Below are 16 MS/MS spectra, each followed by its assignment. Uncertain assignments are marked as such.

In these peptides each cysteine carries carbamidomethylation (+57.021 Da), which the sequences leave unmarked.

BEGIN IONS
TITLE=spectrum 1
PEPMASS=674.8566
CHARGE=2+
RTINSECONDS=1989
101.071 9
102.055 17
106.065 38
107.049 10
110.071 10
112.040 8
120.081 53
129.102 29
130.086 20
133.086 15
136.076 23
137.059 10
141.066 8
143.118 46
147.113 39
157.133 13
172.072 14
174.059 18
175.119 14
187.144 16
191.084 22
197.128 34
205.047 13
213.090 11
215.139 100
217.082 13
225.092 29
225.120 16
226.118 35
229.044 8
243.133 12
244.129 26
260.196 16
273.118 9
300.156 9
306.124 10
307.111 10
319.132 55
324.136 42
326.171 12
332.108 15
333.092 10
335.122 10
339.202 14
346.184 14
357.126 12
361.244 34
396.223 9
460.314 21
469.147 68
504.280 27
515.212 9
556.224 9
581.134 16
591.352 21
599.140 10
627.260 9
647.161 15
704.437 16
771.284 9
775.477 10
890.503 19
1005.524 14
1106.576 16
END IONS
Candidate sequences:
1) ELTDDALMVTLK: near certain, 99%
Annotation: 147.113 y1; 260.196 y2; 361.244 y3; 460.314 y4; 591.352 y5; 704.437 y6; 775.477 y7; 890.503 y8; 1005.524 y9; 1106.576 y10; 243.133 b2; 129.102 y1-H2O; 130.086 y1-NH3; 225.120 b2-H2O; 326.171 b3-H2O; 556.224 b5-H2O; 627.260 b6-H2O; 102.055 a1; 215.139 a2; 300.156 int DAL; 332.108 int TDD

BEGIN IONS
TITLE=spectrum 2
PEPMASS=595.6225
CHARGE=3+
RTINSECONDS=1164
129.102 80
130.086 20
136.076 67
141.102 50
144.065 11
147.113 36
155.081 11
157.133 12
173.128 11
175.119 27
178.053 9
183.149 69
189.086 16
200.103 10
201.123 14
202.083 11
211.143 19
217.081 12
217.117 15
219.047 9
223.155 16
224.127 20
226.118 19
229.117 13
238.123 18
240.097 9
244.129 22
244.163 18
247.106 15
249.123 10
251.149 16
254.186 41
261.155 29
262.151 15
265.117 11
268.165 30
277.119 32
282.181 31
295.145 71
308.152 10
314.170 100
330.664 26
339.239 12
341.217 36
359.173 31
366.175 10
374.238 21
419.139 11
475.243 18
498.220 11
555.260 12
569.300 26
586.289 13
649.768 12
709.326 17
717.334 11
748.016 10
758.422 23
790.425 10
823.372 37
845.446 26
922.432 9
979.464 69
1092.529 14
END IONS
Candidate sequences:
1) HLSHNAGYDSTDILNK: near certain, 99%
Annotation: 147.113 y1; 261.155 y2; 374.238 y3; 244.163 y4^2; 790.425 y7; 251.149 b2; 475.243 b4; 238.123 b4^2; 295.145 b5^2; 330.664 b6^2; 717.334 b7; 359.173 b7^2; 498.220 b9^2; 649.768 b12^2; 129.102 y1-H2O; 130.086 y1-NH3; 244.129 y2-NH3; 229.117 b4-H2O^2; 223.155 a2; 341.217 int ILN; 419.139 int DSTD; 136.076 Imm-Y

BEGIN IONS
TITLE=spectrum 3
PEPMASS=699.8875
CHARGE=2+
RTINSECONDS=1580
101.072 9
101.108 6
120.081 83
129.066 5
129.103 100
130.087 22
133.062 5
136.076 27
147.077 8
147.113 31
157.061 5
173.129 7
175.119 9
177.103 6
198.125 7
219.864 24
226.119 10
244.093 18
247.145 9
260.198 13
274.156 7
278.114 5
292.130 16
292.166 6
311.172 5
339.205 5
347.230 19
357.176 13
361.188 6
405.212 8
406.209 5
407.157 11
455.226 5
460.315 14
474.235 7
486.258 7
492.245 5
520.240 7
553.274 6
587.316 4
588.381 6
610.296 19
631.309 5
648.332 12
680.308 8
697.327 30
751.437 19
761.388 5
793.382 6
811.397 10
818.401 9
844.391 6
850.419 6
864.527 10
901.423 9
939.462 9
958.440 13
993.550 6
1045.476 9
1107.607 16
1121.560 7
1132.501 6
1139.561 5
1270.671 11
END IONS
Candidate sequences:
1) KYNEIYQLSIK: near certain, 99%
Annotation: 147.113 y1; 260.198 y2; 347.230 y3; 460.315 y4; 588.381 y5; 751.437 y6; 864.527 y7; 993.550 y8; 1107.607 y9; 1270.671 y10; 292.166 b2; 406.209 b3; 648.332 b5; 811.397 b6; 939.462 b7; 1139.561 b9; 129.103 y1-H2O; 130.087 y1-NH3; 274.156 b2-H2O; 631.309 b5-NH3; 793.382 b6-H2O; 1121.560 b9-H2O; 101.108 a1; 357.176 int NEI; 405.212 int IYQ; 407.157 int YNE; 492.245 int YQLS; 520.240 int YNEI; 101.072 Imm-Q; 136.076 Imm-Y

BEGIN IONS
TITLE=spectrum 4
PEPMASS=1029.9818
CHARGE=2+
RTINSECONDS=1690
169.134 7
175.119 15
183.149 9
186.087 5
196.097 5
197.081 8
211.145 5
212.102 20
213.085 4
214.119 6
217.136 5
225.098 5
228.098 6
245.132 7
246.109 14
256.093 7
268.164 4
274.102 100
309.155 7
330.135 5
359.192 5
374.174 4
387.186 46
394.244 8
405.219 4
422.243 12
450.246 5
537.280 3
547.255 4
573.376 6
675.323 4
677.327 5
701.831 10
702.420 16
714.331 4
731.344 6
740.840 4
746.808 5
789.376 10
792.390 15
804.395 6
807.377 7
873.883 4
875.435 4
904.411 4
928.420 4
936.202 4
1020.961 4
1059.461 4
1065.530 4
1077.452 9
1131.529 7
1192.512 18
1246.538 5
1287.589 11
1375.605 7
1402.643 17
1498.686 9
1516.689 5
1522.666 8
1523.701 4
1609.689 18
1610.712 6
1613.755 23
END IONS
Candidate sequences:
1) VNVHSFEDVQDLENEER: very likely, 90%
Annotation: 175.119 y1; 547.255 y4; 789.376 y6; 904.411 y7; 1131.529 y9; 1246.538 y10; 1375.605 y11; 1522.666 y12; 1609.689 y13; 873.883 y14^2; 214.119 b2; 450.246 b4; 537.280 b5; 928.420 b8; 1020.961 precursor-H2O^2

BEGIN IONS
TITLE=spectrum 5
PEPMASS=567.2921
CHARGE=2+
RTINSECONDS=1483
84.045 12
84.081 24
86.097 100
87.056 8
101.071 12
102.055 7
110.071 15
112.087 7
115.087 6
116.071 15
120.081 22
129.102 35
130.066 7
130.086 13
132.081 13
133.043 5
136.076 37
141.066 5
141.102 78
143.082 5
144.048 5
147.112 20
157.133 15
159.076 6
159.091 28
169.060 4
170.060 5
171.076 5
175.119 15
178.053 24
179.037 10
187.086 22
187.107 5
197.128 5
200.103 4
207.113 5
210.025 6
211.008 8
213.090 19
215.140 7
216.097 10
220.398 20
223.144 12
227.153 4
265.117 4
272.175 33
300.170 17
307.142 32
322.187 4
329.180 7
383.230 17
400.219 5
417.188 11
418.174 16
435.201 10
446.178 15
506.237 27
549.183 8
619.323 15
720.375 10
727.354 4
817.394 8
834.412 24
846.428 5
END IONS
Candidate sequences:
1) LWNTLAQCK: near certain, 99%
Annotation: 147.112 y1; 307.142 y2; 435.201 y3; 506.237 y4; 619.323 y5; 720.375 y6; 834.412 y7; 300.170 b2; 129.102 y1-H2O; 130.086 y1-NH3; 417.188 y3-H2O; 418.174 y3-NH3; 272.175 a2; 329.180 int NTL; 400.219 int NTLA; 84.045 Imm-Q-NH3; 84.081 Imm-K-NH3; 86.097 Imm-L/I; 87.056 Imm-N; 101.071 Imm-Q; 133.043 Imm-C(cam); 159.091 Imm-W

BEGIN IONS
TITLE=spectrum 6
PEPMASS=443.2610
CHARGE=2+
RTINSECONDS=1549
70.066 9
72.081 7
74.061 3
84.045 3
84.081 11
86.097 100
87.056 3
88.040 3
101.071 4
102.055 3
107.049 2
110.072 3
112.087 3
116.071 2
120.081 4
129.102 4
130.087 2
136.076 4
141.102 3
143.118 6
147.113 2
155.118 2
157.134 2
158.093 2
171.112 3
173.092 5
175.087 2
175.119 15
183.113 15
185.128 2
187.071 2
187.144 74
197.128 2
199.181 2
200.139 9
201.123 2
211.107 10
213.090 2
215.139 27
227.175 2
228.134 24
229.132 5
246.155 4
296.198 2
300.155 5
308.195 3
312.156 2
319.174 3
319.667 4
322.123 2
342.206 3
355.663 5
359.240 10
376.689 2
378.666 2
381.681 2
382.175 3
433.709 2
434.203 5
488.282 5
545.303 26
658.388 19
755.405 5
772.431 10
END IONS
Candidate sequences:
1) LNLGEIAR: near certain, 99%
Annotation: 175.119 y1; 246.155 y2; 359.240 y3; 488.282 y4; 545.303 y5; 658.388 y6; 772.431 y7; 228.134 b2; 158.093 y1-NH3; 229.132 y2-NH3; 755.405 y7-NH3; 211.107 b2-NH3; 200.139 a2; 143.118 int LG-CO; 157.134 int IA-CO; 171.112 int LG; 185.128 int IA; 187.071 int GE; 300.155 int LGE; 84.045 Imm-E-H2O; 86.097 Imm-L/I; 87.056 Imm-N; 102.055 Imm-E; 112.087 Imm-R-NH3

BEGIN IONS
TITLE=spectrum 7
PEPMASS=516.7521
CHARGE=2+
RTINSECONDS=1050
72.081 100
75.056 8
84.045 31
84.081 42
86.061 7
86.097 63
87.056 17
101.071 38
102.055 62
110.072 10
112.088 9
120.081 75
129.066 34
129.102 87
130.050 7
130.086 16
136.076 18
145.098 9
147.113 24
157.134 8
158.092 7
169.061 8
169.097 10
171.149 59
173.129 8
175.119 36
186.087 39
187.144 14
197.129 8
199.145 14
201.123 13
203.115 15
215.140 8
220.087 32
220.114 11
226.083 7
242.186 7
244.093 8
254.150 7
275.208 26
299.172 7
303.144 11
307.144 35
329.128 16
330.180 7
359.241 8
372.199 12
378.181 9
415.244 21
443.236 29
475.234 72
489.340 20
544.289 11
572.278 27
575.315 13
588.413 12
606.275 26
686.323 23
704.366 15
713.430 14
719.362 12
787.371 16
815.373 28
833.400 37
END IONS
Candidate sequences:
1) GAGQIMPACK: near certain, 99%
Annotation: 147.113 y1; 307.144 y2; 378.181 y3; 475.234 y4; 606.275 y5; 719.362 y6; 129.066 b2; 186.087 b3; 129.102 y1-H2O; 130.086 y1-NH3; 101.071 a2; 158.092 a3; 299.172 int GQI; 329.128 int PAC; 84.045 Imm-Q-NH3; 84.081 Imm-K-NH3; 86.097 Imm-L/I

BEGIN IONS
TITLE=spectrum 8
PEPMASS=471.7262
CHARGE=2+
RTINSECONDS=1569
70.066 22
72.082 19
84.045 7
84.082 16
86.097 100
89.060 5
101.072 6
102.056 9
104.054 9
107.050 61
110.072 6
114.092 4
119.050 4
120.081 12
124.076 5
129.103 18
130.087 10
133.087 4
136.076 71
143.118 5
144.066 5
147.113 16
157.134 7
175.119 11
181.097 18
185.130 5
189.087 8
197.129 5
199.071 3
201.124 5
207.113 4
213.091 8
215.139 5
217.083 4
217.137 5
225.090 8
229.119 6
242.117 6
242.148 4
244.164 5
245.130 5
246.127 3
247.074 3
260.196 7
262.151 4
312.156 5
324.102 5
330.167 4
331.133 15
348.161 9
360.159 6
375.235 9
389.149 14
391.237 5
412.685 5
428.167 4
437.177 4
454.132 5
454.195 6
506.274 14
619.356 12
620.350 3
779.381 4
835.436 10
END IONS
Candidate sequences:
1) YCIDMIK: near certain, 99%
Annotation: 147.113 y1; 260.196 y2; 391.237 y3; 506.274 y4; 619.356 y5; 779.381 y6; 324.102 b2; 437.177 b3; 129.103 y1-H2O; 130.087 y1-NH3; 360.159 int IDM; 389.149 int CID; 84.082 Imm-K-NH3; 86.097 Imm-L/I; 104.054 Imm-M; 136.076 Imm-Y

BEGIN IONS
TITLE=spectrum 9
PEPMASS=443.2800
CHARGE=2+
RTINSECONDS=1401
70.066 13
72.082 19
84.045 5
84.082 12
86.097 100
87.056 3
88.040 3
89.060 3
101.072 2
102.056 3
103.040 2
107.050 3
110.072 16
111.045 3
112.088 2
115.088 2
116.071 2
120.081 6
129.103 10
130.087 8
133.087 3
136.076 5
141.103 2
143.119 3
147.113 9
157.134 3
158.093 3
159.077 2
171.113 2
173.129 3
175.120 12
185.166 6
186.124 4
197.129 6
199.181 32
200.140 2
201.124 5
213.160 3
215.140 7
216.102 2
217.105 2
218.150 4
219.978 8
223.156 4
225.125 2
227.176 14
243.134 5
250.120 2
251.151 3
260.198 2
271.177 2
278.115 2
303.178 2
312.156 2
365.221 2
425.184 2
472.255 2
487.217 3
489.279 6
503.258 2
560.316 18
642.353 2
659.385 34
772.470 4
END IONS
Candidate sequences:
1) LLVANSLR: near certain, 98%
Annotation: 175.120 y1; 489.279 y4; 560.316 y5; 659.385 y6; 772.470 y7; 227.176 b2; 158.093 y1-NH3; 271.177 y2-NH3; 472.255 y4-NH3; 642.353 y6-NH3; 199.181 a2; 143.119 int VA-CO; 171.113 int VA; 173.129 int SL-CO; 185.166 int LV-CO; 201.124 int SL; 213.160 int LV; 72.082 Imm-V; 86.097 Imm-L/I; 87.056 Imm-N; 112.088 Imm-R-NH3

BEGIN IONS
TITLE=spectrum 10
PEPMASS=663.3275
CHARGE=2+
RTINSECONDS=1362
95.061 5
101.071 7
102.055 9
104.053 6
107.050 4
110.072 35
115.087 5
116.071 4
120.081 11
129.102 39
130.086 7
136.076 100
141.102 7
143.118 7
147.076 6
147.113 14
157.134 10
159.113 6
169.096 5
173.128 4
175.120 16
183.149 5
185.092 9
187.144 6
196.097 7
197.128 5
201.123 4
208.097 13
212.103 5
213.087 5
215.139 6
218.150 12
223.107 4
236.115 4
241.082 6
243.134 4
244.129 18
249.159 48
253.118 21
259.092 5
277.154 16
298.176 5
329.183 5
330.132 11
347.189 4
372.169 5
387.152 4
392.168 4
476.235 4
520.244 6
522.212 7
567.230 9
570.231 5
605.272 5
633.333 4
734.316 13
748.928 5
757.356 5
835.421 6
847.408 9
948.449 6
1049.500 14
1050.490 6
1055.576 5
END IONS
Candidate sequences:
1) YLTTIEEEEAK: near certain, 99%
Annotation: 147.113 y1; 218.150 y2; 347.189 y3; 476.235 y4; 605.272 y5; 734.316 y6; 847.408 y7; 948.449 y8; 1049.500 y9; 277.154 b2; 129.102 y1-H2O; 130.086 y1-NH3; 201.123 y2-NH3; 329.183 y3-H2O; 249.159 a2; 187.144 int LT-CO; 197.128 int LT-H2O; 215.139 int LT; 241.082 int EE-H2O; 243.134 int IE; 259.092 int EE; 330.132 int EEA; 102.055 Imm-E; 136.076 Imm-Y

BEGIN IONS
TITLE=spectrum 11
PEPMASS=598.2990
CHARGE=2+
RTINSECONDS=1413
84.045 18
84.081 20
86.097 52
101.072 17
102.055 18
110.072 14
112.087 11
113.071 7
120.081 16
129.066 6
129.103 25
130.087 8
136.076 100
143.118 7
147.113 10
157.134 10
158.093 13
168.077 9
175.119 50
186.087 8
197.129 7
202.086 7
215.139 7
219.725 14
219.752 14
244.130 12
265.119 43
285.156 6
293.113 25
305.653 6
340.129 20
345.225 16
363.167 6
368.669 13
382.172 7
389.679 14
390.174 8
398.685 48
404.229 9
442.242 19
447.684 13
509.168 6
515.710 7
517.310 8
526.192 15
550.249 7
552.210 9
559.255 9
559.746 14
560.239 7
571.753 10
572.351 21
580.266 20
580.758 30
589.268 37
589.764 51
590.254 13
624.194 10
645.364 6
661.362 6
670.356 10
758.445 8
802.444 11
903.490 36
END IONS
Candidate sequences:
1) YETGGTLEGLR: very likely, 90%
Annotation: 175.119 y1; 345.225 y3; 802.444 y8; 903.490 y9; 293.113 b2; 158.093 y1-NH3; 265.119 a2; 84.045 Imm-E-H2O; 86.097 Imm-L/I; 102.055 Imm-E; 112.087 Imm-R-NH3; 136.076 Imm-Y

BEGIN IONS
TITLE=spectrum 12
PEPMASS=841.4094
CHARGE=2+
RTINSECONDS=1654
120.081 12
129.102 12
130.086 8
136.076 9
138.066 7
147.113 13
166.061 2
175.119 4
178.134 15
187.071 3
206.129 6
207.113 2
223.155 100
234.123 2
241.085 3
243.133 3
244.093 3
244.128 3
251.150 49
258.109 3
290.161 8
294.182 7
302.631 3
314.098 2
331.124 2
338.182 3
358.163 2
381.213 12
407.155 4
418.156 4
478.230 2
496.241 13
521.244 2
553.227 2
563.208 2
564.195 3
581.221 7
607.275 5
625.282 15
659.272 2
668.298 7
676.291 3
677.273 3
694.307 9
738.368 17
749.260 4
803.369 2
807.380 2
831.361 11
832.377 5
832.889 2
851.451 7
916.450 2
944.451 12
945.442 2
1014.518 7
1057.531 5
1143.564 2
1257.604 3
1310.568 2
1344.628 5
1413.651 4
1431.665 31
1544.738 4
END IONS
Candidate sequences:
1) HISSNEYIIEDSFK: near certain, 99%
Annotation: 147.113 y1; 294.182 y2; 381.213 y3; 496.241 y4; 625.282 y5; 738.368 y6; 851.451 y7; 1014.518 y8; 1143.564 y9; 1257.604 y10; 1344.628 y11; 1431.665 y12; 1544.738 y13; 251.150 b2; 338.182 b3; 668.298 b6; 831.361 b7; 944.451 b8; 1057.531 b9; 129.102 y1-H2O; 130.086 y1-NH3; 478.230 y4-H2O; 607.275 y5-H2O; 1413.651 y12-H2O; 521.244 b5-H2O; 223.155 a2; 803.369 a7; 916.450 a8; 832.889 precursor-NH3^2; 243.133 int IE; 244.093 int NE; 331.124 int SNE; 358.163 int IED; 407.155 int NEY; 418.156 int SSNE; 120.081 Imm-F; 136.076 Imm-Y

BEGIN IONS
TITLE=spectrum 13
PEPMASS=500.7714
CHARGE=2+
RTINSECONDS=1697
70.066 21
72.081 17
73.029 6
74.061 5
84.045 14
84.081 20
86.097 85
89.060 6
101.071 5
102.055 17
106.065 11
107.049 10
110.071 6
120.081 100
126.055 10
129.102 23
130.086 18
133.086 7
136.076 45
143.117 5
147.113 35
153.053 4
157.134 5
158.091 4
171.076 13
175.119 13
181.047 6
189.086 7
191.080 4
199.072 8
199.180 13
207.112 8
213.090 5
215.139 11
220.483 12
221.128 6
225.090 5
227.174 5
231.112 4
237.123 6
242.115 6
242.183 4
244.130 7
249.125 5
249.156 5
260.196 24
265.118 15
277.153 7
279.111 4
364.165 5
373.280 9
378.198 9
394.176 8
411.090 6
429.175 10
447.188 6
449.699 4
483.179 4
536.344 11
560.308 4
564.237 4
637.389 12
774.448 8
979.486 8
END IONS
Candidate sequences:
1) ESFTYIIK: near certain, 99%
Annotation: 147.113 y1; 260.196 y2; 373.280 y3; 536.344 y4; 637.389 y5; 129.102 y1-H2O; 130.086 y1-NH3; 199.072 b2-H2O; 447.188 b4-H2O; 102.055 a1; 189.086 a2; 199.180 int II-CO; 221.128 int FT-CO; 227.174 int II; 231.112 int FT-H2O; 237.123 int TY-CO; 249.125 int FT; 265.118 int TY; 277.153 int YI; 74.061 Imm-T; 84.045 Imm-E-H2O; 84.081 Imm-K-NH3; 86.097 Imm-L/I; 120.081 Imm-F; 136.076 Imm-Y

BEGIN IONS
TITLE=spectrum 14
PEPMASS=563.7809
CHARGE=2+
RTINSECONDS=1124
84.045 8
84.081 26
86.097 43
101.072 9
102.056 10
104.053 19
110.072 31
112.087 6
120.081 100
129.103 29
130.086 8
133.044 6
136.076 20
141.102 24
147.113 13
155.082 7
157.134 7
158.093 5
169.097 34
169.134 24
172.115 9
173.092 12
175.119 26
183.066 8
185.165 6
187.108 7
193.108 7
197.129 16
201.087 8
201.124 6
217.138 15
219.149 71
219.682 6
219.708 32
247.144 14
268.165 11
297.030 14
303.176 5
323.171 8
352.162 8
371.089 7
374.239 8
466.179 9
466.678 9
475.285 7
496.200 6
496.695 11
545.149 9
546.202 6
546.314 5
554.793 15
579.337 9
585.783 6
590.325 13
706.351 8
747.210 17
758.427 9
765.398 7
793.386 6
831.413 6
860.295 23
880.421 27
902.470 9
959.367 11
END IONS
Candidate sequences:
1) FVSSCATNLK: near certain, 99%
Annotation: 147.113 y1; 374.239 y3; 475.285 y4; 546.314 y5; 706.351 y6; 793.386 y7; 880.421 y8; 247.144 b2; 129.103 y1-H2O; 130.086 y1-NH3; 219.149 a2; 84.081 Imm-K-NH3; 86.097 Imm-L/I; 120.081 Imm-F; 133.044 Imm-C(cam)

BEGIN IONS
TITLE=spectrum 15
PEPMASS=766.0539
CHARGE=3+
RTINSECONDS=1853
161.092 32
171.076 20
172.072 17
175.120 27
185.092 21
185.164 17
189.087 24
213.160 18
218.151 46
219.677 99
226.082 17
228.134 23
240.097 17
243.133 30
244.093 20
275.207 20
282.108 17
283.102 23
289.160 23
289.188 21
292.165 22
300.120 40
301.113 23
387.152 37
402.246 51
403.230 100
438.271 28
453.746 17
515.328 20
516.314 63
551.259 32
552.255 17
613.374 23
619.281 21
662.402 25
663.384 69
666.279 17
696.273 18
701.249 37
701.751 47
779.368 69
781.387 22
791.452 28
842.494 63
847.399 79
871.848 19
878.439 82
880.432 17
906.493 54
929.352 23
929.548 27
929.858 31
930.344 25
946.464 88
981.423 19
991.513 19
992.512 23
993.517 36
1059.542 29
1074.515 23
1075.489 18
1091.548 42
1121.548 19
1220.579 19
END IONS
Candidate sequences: unassigned

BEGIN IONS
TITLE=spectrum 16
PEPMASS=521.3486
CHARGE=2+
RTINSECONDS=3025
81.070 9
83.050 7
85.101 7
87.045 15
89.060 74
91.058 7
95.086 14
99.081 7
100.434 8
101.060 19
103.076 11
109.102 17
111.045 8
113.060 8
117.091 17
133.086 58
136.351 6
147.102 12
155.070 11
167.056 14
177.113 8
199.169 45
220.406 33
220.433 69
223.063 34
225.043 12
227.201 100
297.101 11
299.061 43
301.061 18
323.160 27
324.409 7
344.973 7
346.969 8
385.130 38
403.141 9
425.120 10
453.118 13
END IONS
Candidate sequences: unassigned

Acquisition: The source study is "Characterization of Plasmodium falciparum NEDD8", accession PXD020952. The sample was sourced from Plasmodium falciparum D10. Sample conditions: strain: D10; material: asexual erythrocytic stage parasites (saponin-isolated); treatment: anti-HA immunoprecipitation; medium: RPMI1640-albumax in human erythrocytes; time: asynchronous culture; extract: anti-HA immunoprecipitate, in-gel trypsin digest. The enzyme used for digestion was trypsin. Spectra were recorded on Q Exactive HF using HCD fragmentation.